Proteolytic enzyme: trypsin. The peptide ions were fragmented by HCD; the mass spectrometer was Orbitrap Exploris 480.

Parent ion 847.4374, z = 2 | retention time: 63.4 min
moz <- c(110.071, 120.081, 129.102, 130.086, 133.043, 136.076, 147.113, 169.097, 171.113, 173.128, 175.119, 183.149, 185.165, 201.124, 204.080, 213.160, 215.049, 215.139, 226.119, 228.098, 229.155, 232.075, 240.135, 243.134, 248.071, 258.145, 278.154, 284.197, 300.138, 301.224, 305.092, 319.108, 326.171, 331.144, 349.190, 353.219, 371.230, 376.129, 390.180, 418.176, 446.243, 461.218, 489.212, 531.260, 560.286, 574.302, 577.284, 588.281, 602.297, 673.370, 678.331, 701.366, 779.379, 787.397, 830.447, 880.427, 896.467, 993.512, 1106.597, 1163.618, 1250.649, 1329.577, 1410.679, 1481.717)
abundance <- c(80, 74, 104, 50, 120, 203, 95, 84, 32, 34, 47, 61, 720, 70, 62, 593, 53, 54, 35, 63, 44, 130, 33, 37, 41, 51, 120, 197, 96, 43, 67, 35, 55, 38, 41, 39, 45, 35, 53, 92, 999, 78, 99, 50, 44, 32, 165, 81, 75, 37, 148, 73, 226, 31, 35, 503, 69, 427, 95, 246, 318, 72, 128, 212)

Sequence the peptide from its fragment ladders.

Precursor m/z 847.4374, charge 2+, neutral mass 1692.860 Da.

In the y series, reading runs from the C-terminus and begins at water plus a proton (19.018):
y1 147.113: +128.095 = K
y2 278.154: +131.041 = M
y3 349.190: +71.036 = A
y4 446.243: +97.053 = P
y5 577.284: +131.041 = M
y6 678.331: +101.047 = T
y7 779.379: +101.048 = T
y8 880.427: +101.048 = T
y9 993.512: +113.085 = L/I
y10 1106.597: +113.085 = L/I
y11 1163.618: +57.021 = G
y12 1250.649: +87.031 = S
y13 1410.679: +160.030 = C(+57.02)
y14 1481.717: +71.038 = A
Subtract the last y ion from the whole peptide (MH+): 212.15 = a gap that fits L/I + V (order open)

b series, N-terminal end first, starting from the mass of a proton (1.007):
b2 213.160: +212.153 = a gap that fits L/I + V (order open)
b3 284.197: +71.037 = A
b5 531.260: +247.063 = a gap that fits C(+57.02) + S (order open)
b6 588.281: +57.021 = G
b7 701.366: +113.085 = L/I

These steps get as far as <gap 212.153>AC[Carbamidomethyl]SGLLTTTMPAMK, leaving the gaps open. L is written for L/I.

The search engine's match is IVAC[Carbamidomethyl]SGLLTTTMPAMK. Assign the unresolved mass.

The gap of 212.153 is IV, calculated 212.152.
The peptide's calculated mass is 1692.861 Da.

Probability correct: 99%
Peak assignments: [(147.113, "y1"), (278.154, "y2"), (349.190, "y3"), (446.243, "y4"), (577.284, "y5"), (678.331, "y6"), (779.379, "y7"), (880.427, "y8"), (993.512, "y9"), (1106.597, "y10"), (1163.618, "y11"), (1250.649, "y12"), (1410.679, "y13"), (1481.717, "y14"), (213.160, "b2"), (284.197, "b3"), (531.260, "b5"), (588.281, "b6"), (701.366, "b7"), (129.102, "y1-H2O"), (130.086, "y1-NH3"), (185.165, "a2"), (560.286, "a6"), (673.370, "a7"), (169.097, "internal PA"), (171.113, "internal VA"), (204.080, "internal AC[Carbamidomethyl]-CO"), (215.139, "internal LT"), (232.075, "internal AC[Carbamidomethyl]"), (240.135, "internal SGL-H2O"), (248.071, "internal C[Carbamidomethyl]S"), (258.145, "internal SGL"), (300.138, "internal MPA"), (305.092, "internal C[Carbamidomethyl]SG"), (319.108, "internal AC[Carbamidomethyl]S"), (331.144, "internal VAC[Carbamidomethyl]"), (371.230, "internal SGLL"), (376.129, "internal AC[Carbamidomethyl]SG"), (418.176, "internal VAC[Carbamidomethyl]S"), (133.043, "immonium C(cam)")]